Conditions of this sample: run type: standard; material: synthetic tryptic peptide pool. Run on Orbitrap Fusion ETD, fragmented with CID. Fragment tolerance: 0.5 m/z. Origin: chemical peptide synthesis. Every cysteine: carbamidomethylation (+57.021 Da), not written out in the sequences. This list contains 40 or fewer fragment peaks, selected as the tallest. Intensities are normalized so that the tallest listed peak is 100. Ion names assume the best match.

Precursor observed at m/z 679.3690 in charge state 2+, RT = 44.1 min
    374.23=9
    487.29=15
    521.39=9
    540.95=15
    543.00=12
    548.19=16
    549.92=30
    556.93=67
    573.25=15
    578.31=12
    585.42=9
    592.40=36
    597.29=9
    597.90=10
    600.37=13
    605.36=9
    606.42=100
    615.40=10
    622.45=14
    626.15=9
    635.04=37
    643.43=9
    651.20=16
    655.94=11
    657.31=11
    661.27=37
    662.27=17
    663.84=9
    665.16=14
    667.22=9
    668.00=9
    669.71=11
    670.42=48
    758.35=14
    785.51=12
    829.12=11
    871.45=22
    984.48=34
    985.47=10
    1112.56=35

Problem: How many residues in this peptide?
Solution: 14 residues in total.

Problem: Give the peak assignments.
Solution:
| m/z | ion |
|---|---|
| 374.23 | y5 |
| 487.29 | y6 +L |
| 600.37 | y7 +I |
| 785.51 | y9 +GQ |
| 573.25 | b5 |
| 758.35 | b7 +GQ |
| 871.45 | b8 +I |
| 984.48 | b9 +L |
| 521.39 | b10++ +G |
| 1112.56 | b11 +A |
| 556.93 | b11++ |
| 606.42 | b12++ +V |
| 635.04 | b13++ or y13-H2O++ |
| 670.42 | prec-H2O++ |
| 985.47 | b9 M+1 |

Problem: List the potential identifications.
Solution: ADRMVGQILGAVGA
Probability: 99%

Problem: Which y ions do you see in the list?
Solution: y5, y6, y7 and y9.

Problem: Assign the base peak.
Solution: The peak at m/z 606.42 comes from b12++, that is, the first 12 residues (ADRMVGQILGAV), charge 2+.

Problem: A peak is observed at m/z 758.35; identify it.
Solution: What appears at m/z 758.35 is b7, namely the first 7 residues (ADRMVGQ), charge 1+.

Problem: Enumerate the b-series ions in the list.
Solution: b5, b7, b8, b9, b10, b11 and b12.